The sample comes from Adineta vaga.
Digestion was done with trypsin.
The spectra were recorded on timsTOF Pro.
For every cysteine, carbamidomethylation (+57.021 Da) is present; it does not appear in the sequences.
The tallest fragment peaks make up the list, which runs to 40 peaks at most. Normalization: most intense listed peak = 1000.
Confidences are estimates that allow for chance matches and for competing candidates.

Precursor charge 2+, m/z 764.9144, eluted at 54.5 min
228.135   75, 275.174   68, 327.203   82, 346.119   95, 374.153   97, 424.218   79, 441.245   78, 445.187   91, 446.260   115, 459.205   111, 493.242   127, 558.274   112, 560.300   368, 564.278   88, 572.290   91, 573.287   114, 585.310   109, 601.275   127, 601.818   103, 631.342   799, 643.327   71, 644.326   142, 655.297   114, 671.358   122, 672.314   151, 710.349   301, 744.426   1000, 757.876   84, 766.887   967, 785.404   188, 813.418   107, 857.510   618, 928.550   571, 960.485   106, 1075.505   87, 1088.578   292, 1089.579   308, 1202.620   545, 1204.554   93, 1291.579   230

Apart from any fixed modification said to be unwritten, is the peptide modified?
No reportable modification.

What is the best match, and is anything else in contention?
GGIVNCAIIANGIEK
ID confidence: firm

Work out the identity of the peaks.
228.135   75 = b3, 275.174   68 = unassigned, 327.203   82 = b4, 346.119   95 = NCA internal, 374.153   97 = unassigned, 424.218   79 = b5-NH3, 441.245   78 = b5, 445.187   91 = VNCA internal, 446.260   115 = y4, 459.205   111 = NCAI internal, 493.242   127 = unassigned, 558.274   112 = unassigned, 560.300   368 = y5, 564.278   88 = unassigned, 572.290   91 = unassigned, 573.287   114 = unassigned, 585.310   109 = unassigned, 601.275   127 = b6, 601.818   103 = y11^2, 631.342   799 = y6, 643.327   71 = unassigned, 644.326   142 = unassigned, 655.297   114 = unassigned, 671.358   122 = unassigned, 672.314   151 = b7, 710.349   301 = unassigned, 744.426   1000 = y7, 757.876   84 = unassigned, 766.887   967 = unassigned, 785.404   188 = b8, 813.418   107 = unassigned, 857.510   618 = y8, 928.550   571 = y9, 960.485   106 = unassigned, 1075.505   87 = unassigned, 1088.578   292 = y10, 1089.579   308 = y10 M+1, 1202.620   545 = y11, 1204.554   93 = unassigned, 1291.579   230 = unassigned

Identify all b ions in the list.
b3, b4, b5, b6, b7 and b8.

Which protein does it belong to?
Succinate--CoA ligase [ADP-forming] subunit beta, mitochondrial (XAT740_LOCUS45410, A0A815ZBF2, Adineta ricciae), residues 380 to 394; it is shared, with other genes numbering 11.

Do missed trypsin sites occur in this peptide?
None.